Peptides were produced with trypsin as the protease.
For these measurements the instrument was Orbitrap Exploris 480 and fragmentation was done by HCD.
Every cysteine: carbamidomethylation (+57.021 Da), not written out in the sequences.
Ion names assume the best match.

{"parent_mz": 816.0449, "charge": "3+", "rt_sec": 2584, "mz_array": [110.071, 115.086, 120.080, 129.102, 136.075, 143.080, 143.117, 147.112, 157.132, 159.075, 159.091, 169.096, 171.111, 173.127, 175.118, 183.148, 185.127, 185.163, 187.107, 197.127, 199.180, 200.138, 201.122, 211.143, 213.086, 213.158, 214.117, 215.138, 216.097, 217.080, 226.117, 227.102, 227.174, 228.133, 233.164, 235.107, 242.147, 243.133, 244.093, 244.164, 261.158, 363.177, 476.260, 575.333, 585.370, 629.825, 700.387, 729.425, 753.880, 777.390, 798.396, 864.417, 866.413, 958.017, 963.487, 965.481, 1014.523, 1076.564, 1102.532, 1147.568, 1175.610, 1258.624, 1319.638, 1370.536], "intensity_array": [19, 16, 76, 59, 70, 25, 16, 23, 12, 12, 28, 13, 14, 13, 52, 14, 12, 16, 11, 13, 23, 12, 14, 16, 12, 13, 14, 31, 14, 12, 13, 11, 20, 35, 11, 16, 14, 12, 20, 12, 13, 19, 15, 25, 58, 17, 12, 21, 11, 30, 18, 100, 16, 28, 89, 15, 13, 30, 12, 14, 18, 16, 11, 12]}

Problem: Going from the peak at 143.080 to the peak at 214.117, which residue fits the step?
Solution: The difference is 71.037, which corresponds to alanine (A), residue mass 71.037.

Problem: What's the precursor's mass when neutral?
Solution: Subtract 1.00728 from the m/z and multiply the result by 3: 2445.113 Da.

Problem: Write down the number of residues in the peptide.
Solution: Residues: 23.

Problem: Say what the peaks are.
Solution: y1 +R at 175.118 | y3 +GM at 363.177 | y4 +I at 476.260 | y5 +V at 575.333 | y7 +SD at 777.390 | y8 +S at 864.417 | y9 +V at 963.487 | y10 +I at 1076.564 | y12 +DQ at 1319.638 | b2 +AA at 143.080 | b3 +A at 214.117 | b13 at 1370.536 | a2 at 115.086 | internal IG-CO at 143.117 | internal AS at 159.075 | internal VS-H2O at 169.096 | internal IG at 171.111 | internal IV-CO at 185.163 | internal VS at 187.107 | internal IV at 213.158 | internal SE at 217.080 | internal SF at 235.107 | internal QI at 242.147 | imm. F at 120.080 | imm. Y at 136.075

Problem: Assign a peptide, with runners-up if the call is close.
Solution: AAASESFGYNEDQIVSSDVIGMR
Match confidence: near certain

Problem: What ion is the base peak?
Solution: At m/z 864.417: y8, corresponding to the last 8 residues (SSDVIGMR), charge 1+.

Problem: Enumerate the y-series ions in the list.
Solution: y1, y3, y4, y5, y7, y8, y9, y10 and y12.